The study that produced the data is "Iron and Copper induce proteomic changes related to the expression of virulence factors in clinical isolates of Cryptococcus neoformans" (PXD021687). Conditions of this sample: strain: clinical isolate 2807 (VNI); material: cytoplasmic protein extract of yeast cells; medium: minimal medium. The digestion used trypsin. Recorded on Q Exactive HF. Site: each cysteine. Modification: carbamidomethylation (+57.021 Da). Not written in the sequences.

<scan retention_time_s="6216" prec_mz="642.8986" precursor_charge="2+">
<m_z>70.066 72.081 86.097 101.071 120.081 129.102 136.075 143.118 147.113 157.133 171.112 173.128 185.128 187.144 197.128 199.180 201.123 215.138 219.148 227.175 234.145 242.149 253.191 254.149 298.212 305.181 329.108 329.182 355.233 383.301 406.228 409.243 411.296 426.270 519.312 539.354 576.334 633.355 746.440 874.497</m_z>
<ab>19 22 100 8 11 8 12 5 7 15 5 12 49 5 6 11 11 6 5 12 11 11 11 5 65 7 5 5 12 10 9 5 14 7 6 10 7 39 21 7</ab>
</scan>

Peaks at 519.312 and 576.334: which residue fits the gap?
The gap equals 57.022 and corresponds to glycine (G), which has a residue mass of 57.021.

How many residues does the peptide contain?
Residue count: 13.

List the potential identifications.
* LALLQLGGLTASK [99%]

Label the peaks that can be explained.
[(147.113, "y1"), (234.145, "y2"), (305.181, "y3"), (406.228, "y4"), (519.312, "y5"), (576.334, "y6"), (633.355, "y7"), (746.440, "y8"), (874.497, "y9"), (185.128, "b2"), (298.212, "b3"), (411.296, "b4"), (539.354, "b5"), (129.102, "y1-H2O"), (157.133, "a2"), (383.301, "a4"), (143.118, "internal LG-CO"), (171.112, "internal LG"), (187.144, "internal LT-CO"), (197.128, "internal LT-H2O"), (199.180, "internal LL-CO"), (215.138, "internal LT"), (227.175, "internal LL"), (242.149, "internal LQ"), (329.182, "internal GGLT"), (355.233, "internal LLQ"), (426.270, "internal ALLQ"), (86.097, "Imm-L/I"), (101.071, "Imm-Q")]

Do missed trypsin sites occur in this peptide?
Zero missed sites.